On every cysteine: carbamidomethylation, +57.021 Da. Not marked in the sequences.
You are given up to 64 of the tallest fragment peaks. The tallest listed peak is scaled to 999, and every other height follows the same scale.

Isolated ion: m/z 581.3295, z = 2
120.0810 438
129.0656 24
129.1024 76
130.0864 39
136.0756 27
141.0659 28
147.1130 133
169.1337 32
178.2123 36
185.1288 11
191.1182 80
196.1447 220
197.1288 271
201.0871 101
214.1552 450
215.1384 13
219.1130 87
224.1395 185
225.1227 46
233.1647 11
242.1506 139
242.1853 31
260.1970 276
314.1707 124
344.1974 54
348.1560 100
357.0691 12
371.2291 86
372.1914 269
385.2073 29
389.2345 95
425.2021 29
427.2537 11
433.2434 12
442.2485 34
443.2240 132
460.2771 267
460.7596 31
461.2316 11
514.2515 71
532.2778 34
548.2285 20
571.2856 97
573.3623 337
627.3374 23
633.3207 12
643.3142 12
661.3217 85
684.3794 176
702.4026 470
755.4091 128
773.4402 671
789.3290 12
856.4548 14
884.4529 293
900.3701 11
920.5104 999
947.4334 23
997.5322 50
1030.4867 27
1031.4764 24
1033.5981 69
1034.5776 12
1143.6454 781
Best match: QLFAEIAELK, probability 99%
PTMs: none
Calculated mass: 1160.6441 Da
Precursor mass error: +0.3 ppm
Explained intensity: 74%
Backbone bonds with an ion: 8 of 9
Protein's organism: Trichoplusia ni
Observed mass: 1160.644 Da
Identified fragments:
ion	m/z
y1	147.1130
y2	260.1970
y4	460.2771
y5	573.3623
y6	702.4026
y7	773.4402
y8	920.5104
y8²⁺	460.7596
y9	1033.5981
b2	242.1506
y1-H2O	129.1024
y1-NH3	130.0864
y2-H2O	242.1853
y3-H2O	371.2291
b2-H2O	224.1395
b2-NH3	225.1227
b3-NH3	372.1914
b4-H2O	442.2485
b5-H2O	571.2856
b6-H2O	684.3794
b7-H2O	755.4091
b8-H2O	884.4529
b9-H2O	997.5322
a2	214.1552
int IA	185.1288
int FA-CO	191.1182
int AE	201.0871
int FA	219.1130
int AEI	314.1707
int FAE	348.1560
int AEIA	385.2073
int IAEL	427.2537
imm F	120.0810

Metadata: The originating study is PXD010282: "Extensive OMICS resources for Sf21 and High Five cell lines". The study covers Spodoptera frugiperda and Trichoplusia ni. Digested with trypsin. Peaks come from MaxQuant's processed lists, in which most multiply charged fragments are given as 1+.